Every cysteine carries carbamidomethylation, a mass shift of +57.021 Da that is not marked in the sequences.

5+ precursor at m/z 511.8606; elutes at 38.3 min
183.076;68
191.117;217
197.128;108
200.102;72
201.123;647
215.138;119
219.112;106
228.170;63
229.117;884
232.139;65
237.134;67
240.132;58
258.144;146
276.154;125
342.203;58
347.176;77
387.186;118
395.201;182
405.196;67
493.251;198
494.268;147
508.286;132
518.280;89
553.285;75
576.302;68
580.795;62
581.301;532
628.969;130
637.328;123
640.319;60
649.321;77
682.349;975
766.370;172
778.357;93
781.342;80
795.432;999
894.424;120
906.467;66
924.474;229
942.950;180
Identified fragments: 276.154 = y2 +EK, 405.196 = y3 +E, 518.280 = y4 +I, 649.321 = y5 +M, 778.357 = y6 +E, 894.424 = y15^2, 942.950 = y16^2 +P, 628.969 = y16^3, 219.112 = b2 +FA, 258.144 = y2-18, 387.186 = y3-18, 191.117 = a2
Peptide candidates:
* FAQPVKPGEDRPEPTKEMIEEK (0.90)
Elemental formula: C112H179N29O37S
Error: -2.8 ppm
Bonds covered: 8 of 21
Source protein: Uncharacterized protein (NITMOv2_4067, A0A0K2GHQ1)
Residues: 33-54
Residues the ladder does not order: F1-A2, Q3-K6, G8-K16, E21-K22
Likely interfering peptide: VEITSVYGR [z=2] - 229.117 = b2, 232.139 = y2, 342.203 = b3, 395.201 = y3, 494.268 = y4, 581.301 = y5, 682.349 = y6, 795.432 = y7, 924.474 = y8

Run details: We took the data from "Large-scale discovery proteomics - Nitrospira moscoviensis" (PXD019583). The biological material was derived from Nitrospira moscoviensis. Recorded for this sample: run type: fraction series; strain: M-1; genome: NZ_CP011801.1; material: cells; medium: NOB mineral salts medium with nitrite; setting: membrane bioreactor, steady state; extract: soluble protein fraction, high pH reversed-phase fractionated; fraction: high pH fraction 3. Protease for the digest: trypsin. The spectra were recorded on Q Exactive.